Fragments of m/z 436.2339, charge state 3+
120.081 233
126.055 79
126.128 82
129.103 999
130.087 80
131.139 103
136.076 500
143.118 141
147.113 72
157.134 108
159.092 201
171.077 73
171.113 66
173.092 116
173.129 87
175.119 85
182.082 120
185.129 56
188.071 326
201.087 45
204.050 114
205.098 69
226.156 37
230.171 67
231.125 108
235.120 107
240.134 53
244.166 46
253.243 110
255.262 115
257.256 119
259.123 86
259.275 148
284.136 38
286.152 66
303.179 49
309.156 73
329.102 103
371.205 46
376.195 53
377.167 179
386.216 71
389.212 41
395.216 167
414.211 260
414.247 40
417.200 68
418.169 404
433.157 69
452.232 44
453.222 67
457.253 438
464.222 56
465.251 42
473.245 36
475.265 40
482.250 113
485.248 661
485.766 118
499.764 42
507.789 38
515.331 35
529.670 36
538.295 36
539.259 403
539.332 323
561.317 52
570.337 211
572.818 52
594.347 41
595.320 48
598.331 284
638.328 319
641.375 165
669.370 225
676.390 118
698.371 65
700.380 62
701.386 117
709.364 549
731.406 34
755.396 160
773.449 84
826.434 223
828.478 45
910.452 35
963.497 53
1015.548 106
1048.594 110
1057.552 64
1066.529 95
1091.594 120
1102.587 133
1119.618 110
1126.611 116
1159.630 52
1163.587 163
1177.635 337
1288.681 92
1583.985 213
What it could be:
* REQALAVSRNY, probability 99%
Mods: none
Chemical formula: C55H91N19O18
Precursor error: +0.7 ppm
Intensity explained: 32%
Backbone bonds with an ion: 7 of 10
From protein: V-type proton ATPase subunit B, brain isoform (ATP6V1B2, P21281)
Position in protein: 29-39
Taxon: Homo sapiens
Precursor neutral mass: 1305.680 Da
Order not fixed by the main ion series: R1-E2, S8-N10
Peaks accounted for:
136.08,imm. Y
182.08,y1
286.15,b2
386.22,a3
414.21,b3
414.25,int AVSR
457.25,a4
485.25,b4
539.26,y4
570.34,a5
598.33,b5
638.33,y5
641.38,a6
669.37,b6
709.36,y6
Probable second peptide in the scan: SEKHAGHRSLW (3+), giving y1 205.10, y4 561.32, y5 698.37, y6 755.40, y7 826.43, y8 963.50, y9 1091.59

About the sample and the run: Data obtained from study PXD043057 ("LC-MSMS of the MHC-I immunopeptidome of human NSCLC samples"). Sample source (organism): Homo sapiens. Experimental condition: material: lung tumor tissue; clinical group: non-small cell lung carcinoma; extract: MHC class I immunoprecipitation (W6/32), eluted peptides. Was there a digestion step? No, the peptides were measured without protease treatment. Recorded on orbitrap.